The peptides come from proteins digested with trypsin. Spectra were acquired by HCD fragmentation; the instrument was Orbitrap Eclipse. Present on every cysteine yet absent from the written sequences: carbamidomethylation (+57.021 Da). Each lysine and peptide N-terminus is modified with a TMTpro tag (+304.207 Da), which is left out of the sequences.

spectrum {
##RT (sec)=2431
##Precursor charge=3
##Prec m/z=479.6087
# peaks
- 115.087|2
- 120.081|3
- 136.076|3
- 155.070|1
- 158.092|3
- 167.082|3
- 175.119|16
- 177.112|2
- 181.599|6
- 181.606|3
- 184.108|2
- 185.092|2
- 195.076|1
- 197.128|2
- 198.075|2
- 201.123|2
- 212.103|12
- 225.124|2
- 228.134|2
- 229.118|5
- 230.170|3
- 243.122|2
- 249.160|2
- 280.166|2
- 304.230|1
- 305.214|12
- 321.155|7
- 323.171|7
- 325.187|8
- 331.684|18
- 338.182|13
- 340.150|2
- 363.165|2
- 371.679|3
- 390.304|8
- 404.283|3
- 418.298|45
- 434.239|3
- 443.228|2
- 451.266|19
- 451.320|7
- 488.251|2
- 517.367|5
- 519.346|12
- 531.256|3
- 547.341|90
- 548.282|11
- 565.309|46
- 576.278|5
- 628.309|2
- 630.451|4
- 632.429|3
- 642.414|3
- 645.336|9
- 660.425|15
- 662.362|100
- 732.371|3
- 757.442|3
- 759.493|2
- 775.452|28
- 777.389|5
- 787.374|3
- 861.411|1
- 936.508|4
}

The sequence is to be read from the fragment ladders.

With a charge of 3+, the precursor at m/z 479.6087 amounts to 1435.804 Da as a neutral molecule.

y ladder, starting at 19.018 for water plus a proton, read from the C-terminus:
y1 175.119: +156.101 = R
y2 338.182: +163.063 = Y
y3 451.266: +113.084 = L/I
y4 565.309: +114.043 = N
y5 662.362: +97.053 = P
y6 777.389: +115.027 = D
Taking the last y ion from MH+ leaves 659.42 = an unresolved gap

b series, reading in from the N-terminus, initial value a proton (1.007):
b1 418.298: +417.291 = L/I with the terminal +304.21
b2 547.341: +129.043 = E
b3 660.425: +113.084 = L/I
b4 775.452: +115.027 = D

We match the spectrum to LELDPNLYR, calculated mass 1435.800 Da. Telling L from I takes more than these masses.

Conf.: firm
What each peak is:
ion	m/z
y1 +R	175.119
y2 +Y	338.182
y3 +L	451.266
y4 +N	565.309
y5 +P	662.362
y5 2+	331.684
y6 +D	777.389
b1 +L	418.298
b2 +E	547.341
b3 +L	660.425
b4 +D	775.452
y1-NH3	158.092
y2-NH3	321.155
y3-NH3	434.239
y4-NH3	548.282
y5-NH3	645.336
y5-NH3 2+	323.171
b3-H2O	642.414
b4-H2O	757.442
a1	390.304
a2	519.346
a3	632.429
int PN-CO	184.108
int LD-CO	201.123
int PN	212.103
int NL	228.134
int LD	229.118
int PNL	325.187
int PNLY	488.251
imm Y	136.076
tag ion	305.214